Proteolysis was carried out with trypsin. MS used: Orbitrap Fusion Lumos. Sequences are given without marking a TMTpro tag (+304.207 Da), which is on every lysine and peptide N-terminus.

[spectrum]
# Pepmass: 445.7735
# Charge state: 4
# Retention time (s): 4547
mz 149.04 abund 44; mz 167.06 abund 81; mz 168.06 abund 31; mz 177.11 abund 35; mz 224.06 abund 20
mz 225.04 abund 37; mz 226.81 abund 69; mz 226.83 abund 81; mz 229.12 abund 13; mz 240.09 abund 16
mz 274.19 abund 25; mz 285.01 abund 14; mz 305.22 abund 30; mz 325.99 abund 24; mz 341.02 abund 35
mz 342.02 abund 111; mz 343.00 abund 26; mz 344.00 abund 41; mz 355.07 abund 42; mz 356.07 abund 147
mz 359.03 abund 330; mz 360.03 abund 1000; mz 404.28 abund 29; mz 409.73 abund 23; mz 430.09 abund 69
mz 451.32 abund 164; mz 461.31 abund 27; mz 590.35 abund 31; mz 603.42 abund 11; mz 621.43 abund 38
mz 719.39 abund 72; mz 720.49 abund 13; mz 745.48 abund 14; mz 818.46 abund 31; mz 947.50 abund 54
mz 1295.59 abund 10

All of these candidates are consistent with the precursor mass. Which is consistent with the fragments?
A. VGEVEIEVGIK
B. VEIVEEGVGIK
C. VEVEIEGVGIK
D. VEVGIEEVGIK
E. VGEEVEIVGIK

E = VGEEVEIVGIK. Matched b and y ion counts: 7 for A, 5 for B, 4 for C, 4 for D and 9 for E.

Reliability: confident, 99%
Ion assignments: 305.22 intact tag | 404.28 b1 | 451.32 y1 | 461.31 b2 | 590.35 b3 | 603.42 y3-H2O | 621.43 y3 | 719.39 b4 | 720.49 y4 | 818.46 b5 | 947.50 b6